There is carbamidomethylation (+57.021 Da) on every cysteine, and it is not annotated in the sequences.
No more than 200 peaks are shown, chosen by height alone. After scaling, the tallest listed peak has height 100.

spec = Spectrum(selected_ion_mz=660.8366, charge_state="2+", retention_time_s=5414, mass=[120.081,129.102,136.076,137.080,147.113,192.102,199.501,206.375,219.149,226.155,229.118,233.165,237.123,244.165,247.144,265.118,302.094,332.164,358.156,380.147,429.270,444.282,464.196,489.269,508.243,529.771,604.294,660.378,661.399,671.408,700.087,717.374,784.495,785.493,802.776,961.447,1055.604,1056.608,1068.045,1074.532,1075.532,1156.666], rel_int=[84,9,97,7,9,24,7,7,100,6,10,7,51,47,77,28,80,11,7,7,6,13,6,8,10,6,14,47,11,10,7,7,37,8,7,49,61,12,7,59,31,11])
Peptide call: VFLDELDNIDK
Posterior probability: 0.99
Could also be: none in contention
PTMs: none | Formula: C59H93N13O21 | Cleavages seen: 5 of 10 | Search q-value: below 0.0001 | Neutral mass: 1319.659 Da | Order not fixed by the main ion series: V1-F2, D4-E5, L6-D7, N8-D10
Fragment annotation:
m/z 147.113: y1+
m/z 489.269: y4+
m/z 961.447: y8+
m/z 1074.532: y9+
m/z 247.144: b2+
m/z 604.294: b5+
m/z 129.102: y1-H2O+
m/z 219.149: a2+
m/z 229.118: internal-LD
m/z 120.081: F immonium
m/z 1075.532: y9+ M+1
Probable second peptide in the scan: YTDGVLNISLPK [z=2] - y2+ 244.165, b2+ 265.118, b3+ 380.147, y4+ 444.282, y6+ 671.408, y7+ 784.495, y10+ 1055.604

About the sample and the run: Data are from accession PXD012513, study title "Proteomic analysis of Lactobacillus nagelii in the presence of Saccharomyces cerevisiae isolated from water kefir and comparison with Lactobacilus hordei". Sample details: organism: Liquorilactobacillus hordei; strain: TMW 1.1822; material: whole culture cells; treatment: none (single culture); time: 10 hour; medium: water kefir medium. Digest: trypsin. The measurements used Q Exactive HF as the mass spectrometer and HCD for fragmentation.